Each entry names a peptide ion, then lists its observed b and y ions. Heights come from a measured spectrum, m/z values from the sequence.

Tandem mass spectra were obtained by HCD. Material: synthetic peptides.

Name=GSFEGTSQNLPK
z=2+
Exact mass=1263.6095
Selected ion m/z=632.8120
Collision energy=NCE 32
mass	abundance	assignment
145.061	60	b2
147.113	130	y1
244.166	899	y2
292.129	80	b3
357.250	100	y3
421.172	70	b4
471.293	110	y4
560.785	40	y10^2
579.241	10	b6
599.351	70	y5
686.383	260	y6
787.431	180	y7
844.452	999	y8
973.495	340	y9
1021.458	30	b10
1120.563	30	y10

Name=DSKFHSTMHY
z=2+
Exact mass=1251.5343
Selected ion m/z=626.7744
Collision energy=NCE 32
mass	abundance	assignment
182.081	270	y1
203.066	60	b2
319.140	999	y2
331.161	160	b3
388.163	120	y6^2
450.181	140	y3
461.697	140	y7^2
478.230	330	b4
525.745	210	y8^2
536.237	639	b9^2
551.228	200	y4
569.261	460	y9^2
615.289	210	b5
638.260	559	y5
702.321	70	b6
775.319	719	y6
803.368	60	b7
922.388	629	y7
934.409	350	b8
1050.483	60	y8
1071.468	50	b9

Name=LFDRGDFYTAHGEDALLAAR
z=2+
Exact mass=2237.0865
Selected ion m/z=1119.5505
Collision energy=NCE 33
mass	abundance	assignment
175.119	375	y1
246.156	62	y2
317.193	62	y3
532.288	125	b4
614.398	999	y6
704.336	687	b6
729.425	125	y7
812.855	187	b14^2
848.374	250	b15^2
851.405	62	b7
904.916	187	b16^2
915.489	187	y9
931.961	500	y17^2
961.458	62	b17^2
1032.495	62	b19^2
1052.548	125	y10
1123.585	125	y11
1224.633	62	y12
1323.612	62	b11
1534.765	187	y14
1624.703	125	b14

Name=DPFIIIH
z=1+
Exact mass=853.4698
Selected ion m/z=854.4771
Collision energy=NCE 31
mass	abundance	assignment
156.077	430	y1
213.087	70	b2
269.161	340	y2
360.155	999	b3
382.245	230	y3
473.239	839	b4
495.329	70	y4
586.324	589	b5
699.408	110	b6
739.450	170	y6

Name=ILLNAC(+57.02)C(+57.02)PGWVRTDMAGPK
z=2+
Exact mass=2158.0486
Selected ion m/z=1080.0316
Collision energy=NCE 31
mass	abundance	assignment
147.113	50	y1
227.175	629	b2
244.166	400	y2
301.187	559	y3
340.259	90	b3
372.224	100	y4
454.302	90	b4
503.265	410	y5
657.835	90	y12^2
737.850	110	y13^2
817.865	90	y14^2
853.384	200	y15^2
875.440	230	y8
910.405	639	y16^2
958.452	70	b17^2
966.948	849	y17^2
974.509	230	y9
1023.490	310	y18^2
1314.662	999	y12
1474.693	240	y13
1634.724	80	y14

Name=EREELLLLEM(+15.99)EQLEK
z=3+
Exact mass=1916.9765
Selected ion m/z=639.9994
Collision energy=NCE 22
mass	abundance	assignment
147.113	216	y1
276.155	159	y2
329.164	23	b5^2
385.706	148	b6^2
389.239	148	y3
397.192	34	y6^2
442.248	420	b7^2
461.713	136	y7^2
498.790	272	b8^2
517.298	68	y4
518.255	454	y8^2
563.311	148	b9^2
574.797	204	y9^2
631.339	79	y10^2
636.829	68	b10^2
646.341	193	y5
657.320	227	b5
701.350	34	b11^2
752.402	68	y12^2
765.379	193	b12^2
770.404	749	b6
793.376	443	y6
821.921	148	b13^2
883.488	999	b7
886.443	193	b14^2
922.419	760	y7
996.572	216	b8
1035.503	397	y8
1125.615	34	b9
1148.587	102	y9

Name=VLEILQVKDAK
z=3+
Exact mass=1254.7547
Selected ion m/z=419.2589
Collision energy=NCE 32
mass	abundance	assignment
147.113	270	y1
213.160	350	b2
218.150	999	y2
333.177	270	y3
342.202	60	b3
344.703	40	y6^2
401.245	240	y7^2
455.286	20	b4
457.787	130	y8^2
461.272	360	y4
522.308	120	y9^2
560.340	490	y5
578.850	60	y10^2
688.399	390	y6
801.483	649	y7
914.567	160	y8
1043.609	40	y9

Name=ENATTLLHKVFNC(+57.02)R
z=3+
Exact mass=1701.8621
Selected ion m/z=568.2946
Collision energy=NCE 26
mass	abundance	assignment
244.093	109	b2
315.130	43	b3
412.216	130	y6^2
449.193	65	y3
480.745	304	y7^2
537.287	326	y8^2
593.829	413	y9^2
596.261	261	y4
644.353	999	y10^2
694.877	934	y11^2
730.396	847	y12^2
787.417	130	y13^2
823.424	109	y6
960.483	65	y7

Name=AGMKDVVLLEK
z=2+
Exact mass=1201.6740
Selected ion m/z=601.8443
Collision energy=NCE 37
mass	abundance	assignment
129.066	76	b2
147.113	999	y1
260.106	63	b3
276.155	683	y2
388.201	139	b4
389.239	619	y3
472.295	228	y8^2
502.324	443	y4
503.228	582	b5
537.815	38	y9^2
566.326	89	y10^2
601.392	430	y5
602.297	619	b6
700.460	215	y6
701.365	809	b7
814.449	594	b8
815.487	734	y7
927.533	76	b9
943.582	266	y8
1074.623	38	y9

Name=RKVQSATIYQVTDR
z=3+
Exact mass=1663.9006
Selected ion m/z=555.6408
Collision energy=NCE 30
mass	abundance	assignment
175.119	130	y1
285.203	20	b2
290.146	40	y2
300.185	20	b5^2
309.664	20	y5^2
335.703	60	b6^2
384.272	20	b3
386.227	190	b7^2
391.194	420	y3
442.769	150	b8^2
447.738	20	y7^2
490.262	539	y4
512.330	70	b4
524.301	70	b9^2
588.330	60	b10^2
599.362	30	b5
618.321	659	y5
637.864	20	b11^2
670.399	120	b6
771.447	210	b7
781.384	999	y6
884.531	220	b8
894.468	190	y7
995.516	150	y8
1047.595	60	b9
1066.553	10	y9

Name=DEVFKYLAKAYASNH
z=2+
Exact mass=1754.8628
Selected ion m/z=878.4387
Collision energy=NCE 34
mass	abundance	assignment
156.077	559	y1
245.077	999	b2
270.120	160	y2
344.145	569	b3
357.152	170	y3
428.189	160	y4
491.214	80	b4
569.288	30	y10^2
591.252	140	y5
619.309	30	b5
633.336	50	y11^2
662.289	150	y6
706.870	50	y12^2
756.404	20	y13^2
782.372	190	b6
790.384	110	y7
820.925	10	y14^2
861.421	160	y8
895.456	50	b7
966.493	40	b8
974.505	130	y9
1094.588	10	b9
1137.569	180	y10
1165.625	30	b10
1265.664	50	y11
1328.688	20	b11
1399.726	10	b12
1412.732	40	y12
1600.801	20	b14

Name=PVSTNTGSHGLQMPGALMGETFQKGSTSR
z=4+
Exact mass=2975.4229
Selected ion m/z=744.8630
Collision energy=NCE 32
mass	abundance	assignment
175.119	195	y1
197.128	926	b2
262.151	49	y2
284.160	195	b3
382.206	49	y7^2
385.208	24	b4
441.209	73	b9^2
450.231	49	y4
455.741	73	y8^2
469.720	244	b10^2
506.265	171	y9^2
507.252	560	y5
526.262	146	b11^2
556.279	171	y16^3
570.786	49	y10^2
590.291	560	b12^2
599.297	219	y11^2
599.959	49	y17^3
600.299	146	b6
635.347	244	y6
655.812	97	b13^2
664.817	219	y12^2
680.340	49	y19^3
699.347	24	y20^3
704.338	73	b14^2
721.359	171	y13^2
732.849	73	b15^2
744.352	24	b8
756.877	49	y14^2
763.406	219	y7
768.367	195	b16^2
785.388	171	y15^2
824.909	97	b17^2
833.914	999	y16^2
881.411	73	b9
890.429	97	b18^2
899.435	219	y17^2
910.474	195	y8
927.441	268	y27^3
938.433	97	b10
983.461	195	b20^2
1011.522	195	y9
1048.517	97	y20^2
1051.517	73	b11
1140.564	49	y10
1160.562	49	y22^2
1179.575	97	b12
1197.586	390	y11
1310.616	122	b13
1328.626	219	y12

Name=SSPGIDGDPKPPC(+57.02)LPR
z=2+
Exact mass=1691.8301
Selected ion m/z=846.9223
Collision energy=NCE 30
mass	abundance	assignment
175.119	30	y1
272.172	40	y2
329.146	50	b4
442.230	50	b5
482.773	70	y8^2
557.257	20	b6
568.798	70	y10^2
729.305	160	b8
739.392	410	y6
759.890	859	y14^2
803.406	30	y15^2
867.487	20	y7
954.453	30	b10
964.540	999	y8
1079.567	20	y9
1136.588	90	y10
1251.615	110	y11
1421.721	20	y13

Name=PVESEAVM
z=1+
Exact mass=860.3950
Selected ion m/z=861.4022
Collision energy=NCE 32
mass	abundance	assignment
197.128	789	b2
326.171	969	b3
413.203	390	b4
542.246	420	b5
613.283	999	b6
712.351	270	b7